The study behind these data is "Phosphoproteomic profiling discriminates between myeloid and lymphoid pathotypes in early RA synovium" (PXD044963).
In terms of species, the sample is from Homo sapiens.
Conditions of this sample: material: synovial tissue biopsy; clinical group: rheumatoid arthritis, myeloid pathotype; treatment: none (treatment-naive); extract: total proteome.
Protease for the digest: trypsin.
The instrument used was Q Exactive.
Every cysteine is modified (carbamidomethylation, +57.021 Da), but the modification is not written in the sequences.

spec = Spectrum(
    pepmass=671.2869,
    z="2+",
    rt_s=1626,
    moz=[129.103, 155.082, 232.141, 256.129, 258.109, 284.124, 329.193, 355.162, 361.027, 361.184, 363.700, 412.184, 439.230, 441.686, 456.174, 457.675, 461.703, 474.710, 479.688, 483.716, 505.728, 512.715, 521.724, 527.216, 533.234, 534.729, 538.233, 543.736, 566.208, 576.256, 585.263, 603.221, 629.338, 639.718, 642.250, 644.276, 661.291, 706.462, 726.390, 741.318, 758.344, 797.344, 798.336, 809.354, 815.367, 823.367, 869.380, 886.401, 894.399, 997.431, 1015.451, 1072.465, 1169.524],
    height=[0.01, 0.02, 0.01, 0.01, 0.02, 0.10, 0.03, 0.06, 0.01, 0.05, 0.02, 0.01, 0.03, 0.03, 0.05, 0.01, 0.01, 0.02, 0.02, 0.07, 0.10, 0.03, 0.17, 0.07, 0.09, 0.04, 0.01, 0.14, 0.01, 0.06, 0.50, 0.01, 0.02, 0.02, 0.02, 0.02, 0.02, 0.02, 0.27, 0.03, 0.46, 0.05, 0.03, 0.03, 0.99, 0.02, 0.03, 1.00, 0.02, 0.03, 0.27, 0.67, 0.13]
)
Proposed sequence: GDPGEAGPQGDQ[Deamidated]GR
Match probability: 0.99
Precursor error: -0.0 ppm | Matched intensity: 80% | Bonds covered: 10 of 13 | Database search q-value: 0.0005 | Species: Homo sapiens | Stretches of unproven order: G1-D2, G10-D11, G13-R14
Peak annotations:
- 232.14: y2
- 361.18: y3
- 533.23: y5
- 661.29: y6
- 758.34: y7
- 815.37: y8
- 886.40: y9
- 1015.45: y10
- 1072.47: y11
- 1169.52: y12
- 585.26: y12^2
- 456.17: b5
- 527.22: b6
- 809.35: b9
- 741.32: y7-17
- 797.34: y8-18
- 798.34: y8-17
- 869.38: y9-17
- 997.43: y10-18
- 576.26: y12-18^2
- 155.08: internal PG
- 258.11: internal GEA
- 284.12: internal PGE
- 355.16: internal PGEA
- 412.18: internal PGEAG